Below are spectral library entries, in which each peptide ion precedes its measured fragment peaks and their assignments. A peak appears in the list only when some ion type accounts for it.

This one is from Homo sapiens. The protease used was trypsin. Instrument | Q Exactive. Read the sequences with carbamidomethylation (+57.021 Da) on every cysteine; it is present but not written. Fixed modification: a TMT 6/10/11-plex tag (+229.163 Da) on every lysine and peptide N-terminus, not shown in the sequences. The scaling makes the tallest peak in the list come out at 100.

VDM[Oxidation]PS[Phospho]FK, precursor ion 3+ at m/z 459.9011
689.42 (5) y4-H3PO4;
592.36 (10) y3-H3PO4;
591.30 (10) b3;
527.30 (15) b3-CH4SO;
523.34 (10) y2;
444.26 (100) b2;
416.27 (2) a2;
376.27 (33) y1;
329.24 (17) b1;
301.24 (11) a1;
230.17 (38) intact tag;
120.08 (7) imm(F)
Conf.: almost certain

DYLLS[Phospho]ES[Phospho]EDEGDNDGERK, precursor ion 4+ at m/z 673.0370
803.45 (7) b5-H3PO4;
781.35 (3) y12-H3PO4^2;
734.43 (15) b4;
718.44 (5) y4;
706.43 (4) a4;
701.41 (7) y4-NH3;
682.32 (17) y10^2;
624.80 (24) y9^2;
621.34 (76) b3;
615.80 (9) y9-H2O^2;
593.35 (23) a3;
560.28 (26) y8^2;
531.77 (5) y7^2;
515.35 (7) y2-NH3;
508.26 (100) b2;
480.26 (28) a2;
474.26 (27) y6^2;
465.74 (5) y6-NH3^2;
417.24 (8) y5^2;
408.73 (3) y5-NH3^2;
408.23 (3) y5-H2O^2;
376.27 (15) y1;
359.72 (65) y4^2;
345.20 (44) b1;
266.69 (8) y2^2;
245.08 (3) internal ED;
230.17 (29) intact tag;
227.07 (4) internal ED-H2O;
136.08 (6) imm(Y)
Conf.: almost certain

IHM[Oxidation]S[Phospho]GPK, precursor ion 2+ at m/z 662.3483
746.40 (2) y5-H3PO4;
613.36 (9) prec-H3PO4^2;
599.37 (18) y4-H3PO4;
563.35 (6) b3-CH4SO;
530.35 (27) y3;
480.31 (19) b2;
473.33 (14) y2;
452.32 (29) a2;
376.27 (18) y1;
343.25 (34) b1;
315.26 (32) a1;
230.17 (100) intact tag;
110.07 (24) imm(H)
Conf.: almost certain